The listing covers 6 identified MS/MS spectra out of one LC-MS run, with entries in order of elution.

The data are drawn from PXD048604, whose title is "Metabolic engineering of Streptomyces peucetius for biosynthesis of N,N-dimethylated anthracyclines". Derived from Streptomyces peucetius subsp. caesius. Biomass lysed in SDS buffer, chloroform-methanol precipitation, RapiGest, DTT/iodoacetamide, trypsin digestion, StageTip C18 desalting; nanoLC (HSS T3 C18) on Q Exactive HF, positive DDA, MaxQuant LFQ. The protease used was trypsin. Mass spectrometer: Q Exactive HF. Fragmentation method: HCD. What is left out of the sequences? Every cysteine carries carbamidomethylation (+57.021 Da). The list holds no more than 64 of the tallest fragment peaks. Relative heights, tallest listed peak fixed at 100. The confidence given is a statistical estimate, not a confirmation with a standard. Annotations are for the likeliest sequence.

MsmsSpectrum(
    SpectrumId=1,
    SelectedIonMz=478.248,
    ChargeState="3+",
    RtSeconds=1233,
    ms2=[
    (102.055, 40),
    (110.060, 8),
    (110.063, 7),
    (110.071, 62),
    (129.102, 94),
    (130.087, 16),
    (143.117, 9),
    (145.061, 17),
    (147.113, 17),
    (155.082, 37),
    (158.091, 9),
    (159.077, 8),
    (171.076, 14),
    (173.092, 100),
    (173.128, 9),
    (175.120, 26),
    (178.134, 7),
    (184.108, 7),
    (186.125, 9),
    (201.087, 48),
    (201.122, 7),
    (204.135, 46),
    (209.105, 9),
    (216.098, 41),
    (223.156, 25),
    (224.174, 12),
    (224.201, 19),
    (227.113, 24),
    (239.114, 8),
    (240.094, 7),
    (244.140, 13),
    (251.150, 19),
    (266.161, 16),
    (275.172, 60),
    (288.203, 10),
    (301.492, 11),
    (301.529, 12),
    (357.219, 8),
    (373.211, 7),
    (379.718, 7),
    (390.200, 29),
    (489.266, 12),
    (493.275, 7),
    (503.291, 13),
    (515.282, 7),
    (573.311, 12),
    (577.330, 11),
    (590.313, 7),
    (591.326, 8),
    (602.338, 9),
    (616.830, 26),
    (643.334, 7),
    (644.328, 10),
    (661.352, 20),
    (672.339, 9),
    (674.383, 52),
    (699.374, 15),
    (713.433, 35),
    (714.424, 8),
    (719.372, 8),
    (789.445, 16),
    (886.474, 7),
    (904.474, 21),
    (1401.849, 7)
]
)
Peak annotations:
| m/z | ion |
|---|---|
| 147.113 | y1 |
| 204.135 | y2 |
| 275.172 | y3 |
| 390.200 | y4 |
| 489.266 | y5 |
| 590.313 | y6 |
| 661.352 | y7 |
| 789.445 | y8 |
| 904.474 | y9 |
| 573.311 | y12^2+ |
| 616.830 | y13^2+ |
| 201.087 | b2 |
| 129.102 | y1-H2O |
| 130.087 | y1-NH3 |
| 186.125 | y2-H2O |
| 643.334 | y7-H2O |
| 644.328 | y7-NH3 |
| 886.474 | y9-H2O |
| 672.339 | y14-H2O^2+ |
| 173.092 | a2 |
| 216.098 | internal-SGA |
| 102.055 | Imm-E |
Possible peptides:
  AESGAIDKATVN(+0.98)AGK	99%
Explained intensity: 51%; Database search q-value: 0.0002; Order not fixed by the main ion series: A1-E2, G4-I6

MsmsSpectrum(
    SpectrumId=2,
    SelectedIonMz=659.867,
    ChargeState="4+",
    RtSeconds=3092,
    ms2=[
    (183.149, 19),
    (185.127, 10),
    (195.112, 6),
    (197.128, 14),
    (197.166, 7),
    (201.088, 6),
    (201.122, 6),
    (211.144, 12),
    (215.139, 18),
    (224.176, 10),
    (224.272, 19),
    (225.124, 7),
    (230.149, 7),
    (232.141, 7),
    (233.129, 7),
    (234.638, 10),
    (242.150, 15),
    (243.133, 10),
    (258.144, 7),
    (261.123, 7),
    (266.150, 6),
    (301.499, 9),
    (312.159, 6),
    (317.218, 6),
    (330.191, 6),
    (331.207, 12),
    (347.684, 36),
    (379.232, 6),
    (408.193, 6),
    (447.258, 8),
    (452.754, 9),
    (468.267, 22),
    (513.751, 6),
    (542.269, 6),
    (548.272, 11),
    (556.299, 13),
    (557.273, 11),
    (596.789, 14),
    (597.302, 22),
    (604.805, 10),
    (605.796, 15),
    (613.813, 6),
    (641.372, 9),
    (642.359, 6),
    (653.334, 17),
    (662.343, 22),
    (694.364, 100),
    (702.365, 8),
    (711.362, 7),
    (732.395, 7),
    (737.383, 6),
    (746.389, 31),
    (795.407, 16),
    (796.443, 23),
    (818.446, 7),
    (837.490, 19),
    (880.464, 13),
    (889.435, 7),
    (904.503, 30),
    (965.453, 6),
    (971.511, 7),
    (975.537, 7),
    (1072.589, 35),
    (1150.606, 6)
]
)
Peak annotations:
| m/z | ion |
|---|---|
| 232.141 | y2 |
| 331.207 | y3 |
| 468.267 | y4 |
| 234.638 | y4^2+ |
| 597.302 | y5 |
| 694.364 | y6 |
| 347.684 | y6^2+ |
| 904.503 | y8 |
| 452.754 | y8^2+ |
| 975.537 | y9 |
| 1072.589 | y10 |
| 224.176 | b2-H2O |
| 266.150 | internal-PAP |
| 379.232 | internal-LPAP |
| 408.193 | internal-PYF |
Possible peptides:
  KLPPPYFVEVGHSLPAPLPEHVGR	90%
Explained intensity: 38%; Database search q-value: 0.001; Order not fixed by the main ion series: K1-L14, P17-L18, G23-R24

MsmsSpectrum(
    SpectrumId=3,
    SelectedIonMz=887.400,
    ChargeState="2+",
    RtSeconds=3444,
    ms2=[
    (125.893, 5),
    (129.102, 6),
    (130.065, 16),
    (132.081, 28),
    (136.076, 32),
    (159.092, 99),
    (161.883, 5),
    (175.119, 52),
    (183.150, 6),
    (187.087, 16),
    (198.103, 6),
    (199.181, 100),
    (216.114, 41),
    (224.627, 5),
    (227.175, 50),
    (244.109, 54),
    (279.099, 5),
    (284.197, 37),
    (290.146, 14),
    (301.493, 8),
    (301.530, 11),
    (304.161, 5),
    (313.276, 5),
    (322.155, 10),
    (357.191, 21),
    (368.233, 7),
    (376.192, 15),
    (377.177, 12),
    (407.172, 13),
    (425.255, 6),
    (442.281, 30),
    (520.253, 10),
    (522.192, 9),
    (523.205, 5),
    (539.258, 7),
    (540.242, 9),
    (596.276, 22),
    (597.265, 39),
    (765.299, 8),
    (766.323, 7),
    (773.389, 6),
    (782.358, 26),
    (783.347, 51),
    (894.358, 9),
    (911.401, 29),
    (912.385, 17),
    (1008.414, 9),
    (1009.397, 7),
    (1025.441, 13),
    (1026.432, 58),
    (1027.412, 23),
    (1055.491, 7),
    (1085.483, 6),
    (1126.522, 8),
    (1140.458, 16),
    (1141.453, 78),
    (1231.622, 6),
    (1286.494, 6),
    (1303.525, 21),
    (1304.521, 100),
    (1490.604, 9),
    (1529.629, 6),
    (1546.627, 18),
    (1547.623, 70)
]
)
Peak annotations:
| m/z | ion |
|---|---|
| 175.119 | y1 |
| 290.146 | y2 |
| 377.177 | y3 |
| 540.242 | y4 |
| 597.265 | y5 |
| 783.347 | y6 |
| 912.385 | y7 |
| 1026.432 | y8 |
| 1141.453 | y9 |
| 1304.521 | y10 |
| 1490.604 | y11 |
| 1547.623 | y12 |
| 227.175 | b2 |
| 284.197 | b3 |
| 766.323 | y6-NH3 |
| 1008.414 | y8-H2O |
| 1009.397 | y8-NH3 |
| 1286.494 | y10-H2O |
| 1529.629 | y12-H2O |
| 765.299 | y12-H2O^2+ |
| 199.181 | a2 |
| 216.114 | internal-GW-CO |
| 244.109 | internal-GW |
| 279.099 | internal-YD |
| 357.191 | internal-LGW |
| 407.172 | internal-GWY |
| 520.253 | internal-LGWY |
| 136.076 | Imm-Y |
| 159.092 | Imm-W |
Possible peptides:
  ILGWYDNEWGYSN(+0.98)R	98%
Explained intensity: 71%; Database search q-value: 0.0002; Order not fixed by the main ion series: none

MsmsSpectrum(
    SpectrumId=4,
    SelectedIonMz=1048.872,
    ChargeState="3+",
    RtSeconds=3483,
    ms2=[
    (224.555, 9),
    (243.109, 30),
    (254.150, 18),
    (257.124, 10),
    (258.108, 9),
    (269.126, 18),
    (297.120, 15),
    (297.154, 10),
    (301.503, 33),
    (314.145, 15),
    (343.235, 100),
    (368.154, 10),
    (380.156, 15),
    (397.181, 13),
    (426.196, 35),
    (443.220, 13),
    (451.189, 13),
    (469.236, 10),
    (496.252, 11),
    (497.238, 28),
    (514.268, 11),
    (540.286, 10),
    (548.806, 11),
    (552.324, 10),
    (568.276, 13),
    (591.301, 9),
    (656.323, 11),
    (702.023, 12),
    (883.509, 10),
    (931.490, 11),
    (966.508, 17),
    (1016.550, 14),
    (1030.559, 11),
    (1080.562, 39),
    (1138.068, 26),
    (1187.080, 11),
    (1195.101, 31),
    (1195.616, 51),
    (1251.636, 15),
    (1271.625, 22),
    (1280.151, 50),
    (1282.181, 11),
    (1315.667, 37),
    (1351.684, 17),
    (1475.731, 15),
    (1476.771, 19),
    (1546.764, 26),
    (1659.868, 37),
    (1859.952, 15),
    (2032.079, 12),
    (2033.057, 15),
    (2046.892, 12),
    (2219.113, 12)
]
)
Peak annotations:
| m/z | ion |
|---|---|
| 343.235 | y3 |
| 1475.731 | y13 |
| 1546.764 | y14 |
| 1659.868 | y15 |
| 1859.952 | y17 |
| 2032.079 | y19 |
| 1016.550 | y19^2+ |
| 1080.562 | y21^2+ |
| 1138.068 | y22^2+ |
| 1195.101 | y23^2+ |
| 1251.636 | y24^2+ |
| 1280.151 | y25^2+ |
| 1315.667 | y26^2+ |
| 443.220 | b5 |
| 514.268 | b6 |
| 1271.625 | y25-NH3^2+ |
| 254.150 | b3-H2O |
| 426.196 | b5-NH3 |
| 496.252 | b6-H2O |
| 497.238 | b6-NH3 |
| 568.276 | b7-NH3 |
| 243.109 | internal-AGN |
| 257.124 | internal-NAA |
| 314.145 | internal-AGNA |
Possible peptides:
  VTAGNAAGLNDGATASIIASEEFARENGLPVK via the M+1 peak	90%
Explained intensity: 60%; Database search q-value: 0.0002; Order not fixed by the main ion series: V1-N5, G12-A13, T14-A15, S16-I17, S20-L29, P30-K32

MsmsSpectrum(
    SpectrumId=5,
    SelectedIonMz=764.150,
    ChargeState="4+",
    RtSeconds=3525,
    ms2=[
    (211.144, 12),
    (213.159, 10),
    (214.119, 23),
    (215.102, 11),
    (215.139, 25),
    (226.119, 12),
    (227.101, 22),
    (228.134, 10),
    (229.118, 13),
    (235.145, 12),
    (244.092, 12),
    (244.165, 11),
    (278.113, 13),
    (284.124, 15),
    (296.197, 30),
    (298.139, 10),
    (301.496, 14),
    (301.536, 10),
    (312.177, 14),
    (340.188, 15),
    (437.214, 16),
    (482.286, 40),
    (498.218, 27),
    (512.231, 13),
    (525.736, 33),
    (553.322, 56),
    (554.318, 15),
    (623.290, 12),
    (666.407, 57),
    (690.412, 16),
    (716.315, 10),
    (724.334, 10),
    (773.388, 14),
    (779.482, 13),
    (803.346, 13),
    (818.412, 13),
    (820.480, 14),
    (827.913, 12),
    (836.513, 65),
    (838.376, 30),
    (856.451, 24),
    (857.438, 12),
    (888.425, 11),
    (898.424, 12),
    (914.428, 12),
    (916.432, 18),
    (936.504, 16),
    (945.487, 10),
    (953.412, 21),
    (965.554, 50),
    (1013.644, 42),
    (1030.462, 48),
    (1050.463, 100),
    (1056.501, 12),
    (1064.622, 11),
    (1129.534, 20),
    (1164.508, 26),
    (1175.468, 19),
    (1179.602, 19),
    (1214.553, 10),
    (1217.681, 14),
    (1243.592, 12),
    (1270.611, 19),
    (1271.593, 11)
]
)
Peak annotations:
| m/z | ion |
|---|---|
| 312.177 | y2 |
| 482.286 | y4 |
| 553.322 | y5 |
| 666.407 | y6 |
| 779.482 | y7 |
| 836.513 | y8 |
| 965.554 | y9 |
| 1064.622 | y10 |
| 215.139 | b2 |
| 888.425 | b16^2+ |
| 296.197 | b3-H2O |
| 1129.534 | b21-NH3^2+ |
| 284.124 | internal-PAD |
| 298.139 | internal-PAE |
| 340.188 | internal-EPI |
| 498.218 | internal-PADVD |
Possible peptides:
  LTVYNEPIQHPAEPADVDVEGILAGIHR	90%
Explained intensity: 35%; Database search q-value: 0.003; Order not fixed by the main ion series: L1-T2, V3-D16, V17-D18, G25-I26, H27-R28

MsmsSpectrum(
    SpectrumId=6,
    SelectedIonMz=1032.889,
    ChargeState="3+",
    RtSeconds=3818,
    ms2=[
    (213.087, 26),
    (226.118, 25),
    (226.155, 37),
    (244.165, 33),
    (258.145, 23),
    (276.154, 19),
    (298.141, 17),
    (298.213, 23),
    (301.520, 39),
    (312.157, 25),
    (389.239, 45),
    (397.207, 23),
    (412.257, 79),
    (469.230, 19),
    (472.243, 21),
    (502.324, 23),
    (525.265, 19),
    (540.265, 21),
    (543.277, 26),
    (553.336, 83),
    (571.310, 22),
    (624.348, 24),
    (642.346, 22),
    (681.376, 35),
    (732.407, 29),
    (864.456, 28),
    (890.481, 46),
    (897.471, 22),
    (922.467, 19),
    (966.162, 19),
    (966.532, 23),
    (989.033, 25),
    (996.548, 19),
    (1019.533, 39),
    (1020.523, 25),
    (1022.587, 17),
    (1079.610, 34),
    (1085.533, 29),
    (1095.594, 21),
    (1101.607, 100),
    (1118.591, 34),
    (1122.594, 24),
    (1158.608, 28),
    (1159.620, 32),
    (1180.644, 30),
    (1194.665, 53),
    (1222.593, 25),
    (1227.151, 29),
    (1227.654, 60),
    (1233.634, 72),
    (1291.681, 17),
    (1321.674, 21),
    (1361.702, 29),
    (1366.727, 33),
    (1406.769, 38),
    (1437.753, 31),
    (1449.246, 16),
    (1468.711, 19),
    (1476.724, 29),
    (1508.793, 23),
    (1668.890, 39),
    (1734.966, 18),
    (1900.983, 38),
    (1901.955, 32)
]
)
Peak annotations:
| m/z | ion |
|---|---|
| 276.154 | y2 |
| 389.239 | y3 |
| 502.324 | y4 |
| 732.407 | y6 |
| 890.481 | y8 |
| 1019.533 | y9 |
| 1118.591 | y10 |
| 1233.634 | y11 |
| 1361.702 | y12 |
| 1476.724 | y13 |
| 1900.983 | y17 |
| 1227.151 | y22^2+ |
| 298.213 | b3 |
| 571.310 | b6 |
| 642.346 | b7 |
| 1095.594 | b11 |
| 1194.665 | b12 |
| 1406.769 | b14 |
| 989.033 | b19^2+ |
| 258.145 | y2-H2O |
| 226.118 | internal-GAP |
| 312.157 | internal-VPD |
| 540.265 | internal-PDVLD |
| 553.336 | internal-PKVEV |
| 1227.654 | y22^2+ iso1 |
Possible peptides:
  VVVSEGAPKVEVPDVLDKDVESATEILEK via the M+2 peak	99%
Explained intensity: 44%; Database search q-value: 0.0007; Order not fixed by the main ion series: S4-G6, P8-E11, P13-D14, V15-L16, S22-A23, T24-E25, E28-K29